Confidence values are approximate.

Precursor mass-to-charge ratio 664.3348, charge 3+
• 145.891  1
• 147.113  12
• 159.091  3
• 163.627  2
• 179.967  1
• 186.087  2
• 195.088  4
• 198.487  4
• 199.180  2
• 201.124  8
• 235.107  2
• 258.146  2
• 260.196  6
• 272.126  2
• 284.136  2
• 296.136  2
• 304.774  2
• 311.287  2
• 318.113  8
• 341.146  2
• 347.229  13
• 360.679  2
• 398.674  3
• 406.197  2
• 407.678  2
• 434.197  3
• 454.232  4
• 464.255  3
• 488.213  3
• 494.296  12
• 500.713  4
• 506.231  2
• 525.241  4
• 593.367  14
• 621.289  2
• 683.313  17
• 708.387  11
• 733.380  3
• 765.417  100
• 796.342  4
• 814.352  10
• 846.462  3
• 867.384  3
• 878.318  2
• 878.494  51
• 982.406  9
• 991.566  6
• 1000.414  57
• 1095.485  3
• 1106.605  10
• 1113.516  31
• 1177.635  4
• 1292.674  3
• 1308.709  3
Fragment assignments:
- y1 +K, 147.113
- y2 +I, 260.196
- y3 +S, 347.229
- y4 +F, 494.296
- y5 +V, 593.367
- y6 +D, 708.387
- y7 +G, 765.417
- y8 +I, 878.494
- y9 +L, 991.566
- y10 +D, 1106.605
- y11 +A, 1177.635
- y12 +M, 1308.709
- b2 +GH, 195.088
- b3 +T, 296.136
- b5 +TQ, 525.241
- b7 +GT, 683.313
- b8 +M, 814.352
- b8²⁺, 407.678
- b10 +AD, 1000.414
- b10²⁺, 500.713
- b11 +L, 1113.516
- b8-H2O, 796.342
- b8-H2O²⁺, 398.674
- b9-H2O, 867.384
- b9-H2O²⁺, 434.197
- b10-H2O, 982.406
- b11-H2O, 1095.485
- int(QG), 186.087
- int(SI), 201.124
- int(FS), 235.107
- int(GDV), 272.126
- int(MAD), 318.113
Matches:
1. GHTTQGTMADLIGDVFSIK, probability 0.99
Matched intensity: 89% | Bond coverage: 15 of 18 | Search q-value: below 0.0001 | Organism: Sordaria macrospora | Measured neutral mass: 1989.983 Da | Stretches of unproven order: G1-H2, T4-Q5, G6-T7

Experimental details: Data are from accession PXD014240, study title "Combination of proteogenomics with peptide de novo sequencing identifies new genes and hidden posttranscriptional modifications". Derived from Sordaria macrospora. The sample: strain: R19027 (wild type); genotype: wild type; genome: PRJNA391581; material: mycelium; time: 7 days; medium: BMM liquid medium; method: trypsin digestion, pH 8. The sample was digested using trypsin.